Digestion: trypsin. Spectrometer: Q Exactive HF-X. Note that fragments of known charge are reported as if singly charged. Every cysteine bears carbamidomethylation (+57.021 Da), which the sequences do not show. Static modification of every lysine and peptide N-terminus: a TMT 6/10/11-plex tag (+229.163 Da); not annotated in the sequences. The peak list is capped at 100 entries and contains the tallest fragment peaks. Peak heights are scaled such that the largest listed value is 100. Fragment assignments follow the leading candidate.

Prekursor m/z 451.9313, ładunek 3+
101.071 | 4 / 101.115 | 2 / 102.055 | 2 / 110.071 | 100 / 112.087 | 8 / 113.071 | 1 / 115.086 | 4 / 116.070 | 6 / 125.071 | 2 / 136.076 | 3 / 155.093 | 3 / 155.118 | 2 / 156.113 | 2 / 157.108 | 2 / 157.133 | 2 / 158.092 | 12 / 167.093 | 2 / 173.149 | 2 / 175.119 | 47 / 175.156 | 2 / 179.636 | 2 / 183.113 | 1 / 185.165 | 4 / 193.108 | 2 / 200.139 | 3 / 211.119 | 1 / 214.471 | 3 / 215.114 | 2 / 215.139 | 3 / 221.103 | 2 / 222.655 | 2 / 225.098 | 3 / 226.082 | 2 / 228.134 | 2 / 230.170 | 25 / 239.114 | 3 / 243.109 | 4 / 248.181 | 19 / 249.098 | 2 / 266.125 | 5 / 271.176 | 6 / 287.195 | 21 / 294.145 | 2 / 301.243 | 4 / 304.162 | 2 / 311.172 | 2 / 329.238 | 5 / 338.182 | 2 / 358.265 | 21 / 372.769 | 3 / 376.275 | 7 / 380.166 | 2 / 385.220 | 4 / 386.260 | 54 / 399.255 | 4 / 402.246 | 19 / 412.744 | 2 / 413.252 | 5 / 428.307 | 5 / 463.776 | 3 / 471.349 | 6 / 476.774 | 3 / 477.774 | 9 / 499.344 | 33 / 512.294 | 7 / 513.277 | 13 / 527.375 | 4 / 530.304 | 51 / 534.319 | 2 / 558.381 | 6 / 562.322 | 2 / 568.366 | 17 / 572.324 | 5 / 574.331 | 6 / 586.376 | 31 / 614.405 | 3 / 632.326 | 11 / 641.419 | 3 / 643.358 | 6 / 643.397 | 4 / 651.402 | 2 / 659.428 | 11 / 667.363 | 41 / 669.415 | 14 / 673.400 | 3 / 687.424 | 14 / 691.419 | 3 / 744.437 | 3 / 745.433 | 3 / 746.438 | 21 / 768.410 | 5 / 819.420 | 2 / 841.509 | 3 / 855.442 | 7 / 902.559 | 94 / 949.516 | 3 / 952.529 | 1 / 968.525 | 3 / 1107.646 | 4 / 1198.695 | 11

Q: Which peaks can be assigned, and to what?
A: 175.119 is y1 +R | 402.246 is y3 +NI | 530.304 is y4 +Q | 667.363 is y5 +H | 768.410 is y6 +T | 855.442 is y7 +S | 968.525 is y8 +L | 287.195 is b1 +G | 386.260 is b2 +V | 499.344 is b3 +L | 586.376 is b4 +S | 687.424 is b5 +T | 412.744 is b6^2 +H | 476.774 is b7^2 +Q | 157.108 is y1-H2O | 158.092 is y1-NH3 | 271.176 is y2-NH3 | 385.220 is y3-NH3 | 512.294 is y4-H2O | 513.277 is y4-NH3 | 568.366 is b4-H2O | 669.415 is b5-H2O | 358.265 is a2 | 471.349 is a3 | 558.381 is a4 | 659.428 is a5 | 200.139 is NI-CO internal | 211.119 is TH-CO internal | 215.114 is QN-CO internal | 221.103 is TH-H2O internal | 228.134 is NI internal | 239.114 is TH internal | 243.109 is QN internal | 266.125 is HQ internal | 380.166 is HQN internal | 101.071 is imm. Q | 110.071 is imm. H | 112.087 is imm. R-NH3 | 230.170 is whole tag

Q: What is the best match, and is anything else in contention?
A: GVLSTHQNIR
How sure: 99%

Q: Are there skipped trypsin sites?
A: There are none.

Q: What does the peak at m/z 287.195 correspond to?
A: The identity of the m/z 287.195 peak is b1: the first residue (G), charge 1+.

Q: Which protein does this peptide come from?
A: Malonate--CoA ligase ACSF3, mitochondrial (ACSF3, Q4G176), residues 211 to 220.

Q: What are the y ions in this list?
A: y1, y3, y4, y5, y6, y7 and y8.